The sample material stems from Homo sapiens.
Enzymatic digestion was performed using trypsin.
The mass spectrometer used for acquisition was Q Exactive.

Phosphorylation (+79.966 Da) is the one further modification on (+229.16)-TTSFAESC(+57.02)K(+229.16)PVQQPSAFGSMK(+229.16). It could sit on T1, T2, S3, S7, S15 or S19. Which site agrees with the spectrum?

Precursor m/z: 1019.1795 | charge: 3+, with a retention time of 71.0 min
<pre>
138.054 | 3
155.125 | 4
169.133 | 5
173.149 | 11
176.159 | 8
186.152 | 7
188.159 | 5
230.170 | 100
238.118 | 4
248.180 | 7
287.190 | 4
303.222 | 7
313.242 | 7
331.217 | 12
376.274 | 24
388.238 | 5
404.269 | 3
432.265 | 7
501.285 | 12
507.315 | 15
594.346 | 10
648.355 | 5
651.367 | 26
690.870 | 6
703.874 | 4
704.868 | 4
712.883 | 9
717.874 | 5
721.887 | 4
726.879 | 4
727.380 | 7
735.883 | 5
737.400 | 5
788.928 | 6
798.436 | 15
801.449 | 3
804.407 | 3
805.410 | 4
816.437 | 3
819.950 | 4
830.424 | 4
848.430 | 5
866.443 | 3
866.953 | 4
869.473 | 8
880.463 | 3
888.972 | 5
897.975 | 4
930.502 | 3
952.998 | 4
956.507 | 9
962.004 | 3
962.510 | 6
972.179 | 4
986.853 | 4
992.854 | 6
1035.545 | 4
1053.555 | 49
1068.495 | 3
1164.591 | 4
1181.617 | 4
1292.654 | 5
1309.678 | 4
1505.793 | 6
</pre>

It sits on S7: (+229.16)-TTSFAES(+79.97)C(+57.02)K(+229.16)PVQQPSAFGSMK(+229.16). Supporting ion data: b5 at 737.400 and b6 at 866.443. Fit: S7, not S3. The site that agrees with b2 at 432.265, b5 at 737.400 and b6 at 866.443 is S7 and not T2. b1 at 331.217, b2 at 432.265 and b5 at 737.400 will fit S7 but will not fit T1.

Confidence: high
Assigned peaks:
* 230.170 = tag ion
* 1053.555 = y8
* 651.367 = y4
* 376.274 = y1
* 798.436 = y5
* 507.315 = y2
* 331.217 = b1
* 501.285 = b3-H2O
* 594.346 = y3
* 956.507 = y7
* 869.473 = y6
* 303.222 = a1
* 432.265 = b2
* 727.380 = b9-H3PO4^2+ iso1
* 1505.793 = y12
* 648.355 = b4-H2O
* 888.972 = b12-H3PO4^2+
* 1292.654 = y10-NH3
* 737.400 = b5
* 848.430 = b6-H2O
* 704.868 = y11^2+
* 1309.678 = y10
* 726.879 = b9-H3PO4^2+
* 1181.617 = y9
* 1164.591 = y9-NH3
* 952.998 = b13-H3PO4^2+
* 1035.545 = y8-H2O
* 404.269 = a2
* 866.443 = b6